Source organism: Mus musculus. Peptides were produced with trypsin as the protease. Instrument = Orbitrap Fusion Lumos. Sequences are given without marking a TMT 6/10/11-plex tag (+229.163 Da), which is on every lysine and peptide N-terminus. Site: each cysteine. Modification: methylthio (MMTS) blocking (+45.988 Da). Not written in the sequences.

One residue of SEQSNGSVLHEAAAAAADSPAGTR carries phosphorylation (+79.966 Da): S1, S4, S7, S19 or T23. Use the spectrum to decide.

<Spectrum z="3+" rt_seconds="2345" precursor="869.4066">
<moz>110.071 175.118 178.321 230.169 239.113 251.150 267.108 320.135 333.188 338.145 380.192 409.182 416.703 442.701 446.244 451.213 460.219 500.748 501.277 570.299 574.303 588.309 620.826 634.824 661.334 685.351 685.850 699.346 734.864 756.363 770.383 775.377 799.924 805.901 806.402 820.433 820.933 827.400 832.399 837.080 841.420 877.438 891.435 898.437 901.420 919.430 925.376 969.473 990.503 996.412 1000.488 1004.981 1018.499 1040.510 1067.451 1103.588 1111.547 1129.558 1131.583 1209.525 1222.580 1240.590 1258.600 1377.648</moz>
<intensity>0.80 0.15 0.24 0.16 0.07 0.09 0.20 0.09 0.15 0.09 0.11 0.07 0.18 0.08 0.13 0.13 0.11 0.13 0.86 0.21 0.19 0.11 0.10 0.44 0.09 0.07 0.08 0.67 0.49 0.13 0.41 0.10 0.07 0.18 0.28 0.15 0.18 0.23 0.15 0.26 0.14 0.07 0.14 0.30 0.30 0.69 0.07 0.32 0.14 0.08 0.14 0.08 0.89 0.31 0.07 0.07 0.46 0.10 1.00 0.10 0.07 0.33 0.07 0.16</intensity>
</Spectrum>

The modification resides on S19; written in full, SEQSNGSVLHEAAAAAADS[Phospho]PAGTR. y3 at 333.188 and y5 at 501.277 will fit S19 but will not fit T23. A fit to b7 at 919.430, b8 at 1018.499 and b9 at 1131.583 is obtained with S19 and not with S7. S19 fits b7 at 919.430, b8 at 1018.499 and b9 at 1131.583; the alternative, S4, fails to.

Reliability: 0.99
Assignments: 110.071 is immonium H; 175.118 is y1; 230.169 is whole tag; 239.113 is internal HE-CO; 251.150 is internal LH; 267.108 is internal HE; 320.135 is internal HEA-H2O; 333.188 is y3; 338.145 is internal HEA; 380.192 is internal LHE; 409.182 is internal HEAA; 446.244 is b2; 501.277 is y5; 570.299 is y6-H3PO4; 574.303 is b3; 634.824 is b10++; 661.334 is b4; 699.346 is b11++; 734.864 is b12++; 756.363 is y8-H3PO4; 770.383 is b13++; 775.377 is b5; 805.901 is b14++; 806.402 is b14++ isotope; 827.400 is y9-H3PO4; 832.399 is b6; 841.420 is b15++; 891.435 is a7; 898.437 is y10-H3PO4; 901.420 is b7-H2O; 919.430 is b7; 925.376 is y9; 969.473 is y11-H3PO4; 990.503 is a8; 996.412 is y10; 1000.488 is b8-H2O; 1018.499 is b8; 1040.510 is y12-H3PO4; 1067.451 is y11; 1103.588 is a9; 1111.547 is y13-H3PO4; 1131.583 is b9; 1209.525 is y13; 1240.590 is y14-H3PO4; 1377.648 is y15-H3PO4